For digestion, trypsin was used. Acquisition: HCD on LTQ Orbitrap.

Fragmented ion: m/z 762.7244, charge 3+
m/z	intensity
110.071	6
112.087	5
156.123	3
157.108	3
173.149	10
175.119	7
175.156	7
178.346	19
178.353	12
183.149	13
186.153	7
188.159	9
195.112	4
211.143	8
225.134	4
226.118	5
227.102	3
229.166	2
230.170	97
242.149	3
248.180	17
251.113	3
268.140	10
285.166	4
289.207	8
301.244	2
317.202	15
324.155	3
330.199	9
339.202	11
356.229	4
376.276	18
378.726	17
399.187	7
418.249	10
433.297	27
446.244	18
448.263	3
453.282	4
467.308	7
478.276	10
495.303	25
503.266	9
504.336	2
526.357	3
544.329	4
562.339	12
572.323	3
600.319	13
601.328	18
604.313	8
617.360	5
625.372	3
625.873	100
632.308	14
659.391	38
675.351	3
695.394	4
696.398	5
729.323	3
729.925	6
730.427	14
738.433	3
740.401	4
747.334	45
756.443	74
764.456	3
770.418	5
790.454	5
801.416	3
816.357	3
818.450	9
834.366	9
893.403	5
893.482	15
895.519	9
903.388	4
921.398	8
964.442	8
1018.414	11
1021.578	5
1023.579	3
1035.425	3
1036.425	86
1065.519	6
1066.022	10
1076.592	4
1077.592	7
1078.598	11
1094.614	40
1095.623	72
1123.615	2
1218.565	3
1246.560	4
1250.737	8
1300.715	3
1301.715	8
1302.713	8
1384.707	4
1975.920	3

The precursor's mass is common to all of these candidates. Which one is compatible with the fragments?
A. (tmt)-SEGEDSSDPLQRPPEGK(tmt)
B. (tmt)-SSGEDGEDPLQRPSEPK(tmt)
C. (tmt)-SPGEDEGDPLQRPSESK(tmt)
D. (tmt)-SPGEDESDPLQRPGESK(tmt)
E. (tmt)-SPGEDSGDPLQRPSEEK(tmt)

Candidate A.

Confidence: 0.99
Peaks accounted for: 376.276 y_1, 433.297 y_2, 562.339 y_3, 659.391 y_4, 330.199 y_4(2+), 756.443 y_5, 378.726 y_5(2+), 1250.737 y_9, 625.873 y_9(2+), 770.418 y_12(2+), 317.202 b_1, 446.244 b_2, 503.266 b_3, 632.308 b_4, 747.334 b_5, 834.366 b_6, 921.398 b_7, 1036.425 b_8, 1246.560 b_10, 544.329 y_3-H2O, 738.433 y_5-H2O, 895.519 y_6-NH3, 448.263 y_6-NH3(2+), 1023.579 y_7-NH3, 617.360 y_9-NH3(2+), 729.323 b_5-H2O, 816.357 b_6-H2O, 903.388 b_7-H2O, 1018.414 b_8-H2O, 289.207 a_1, 418.249 a_2, 604.313 a_4, 893.403 a_7, 1218.565 a_10, 183.149 int(PL-CO), 195.112 int(PP), 211.143 int(PL), 227.102 int(PE), 242.149 int(LQ), 285.166 int(QR), 324.155 int(PPE), 339.202 int(PLQ), 495.303 int(PLQR), 112.087 imm. R-NH3, 230.170 whole tag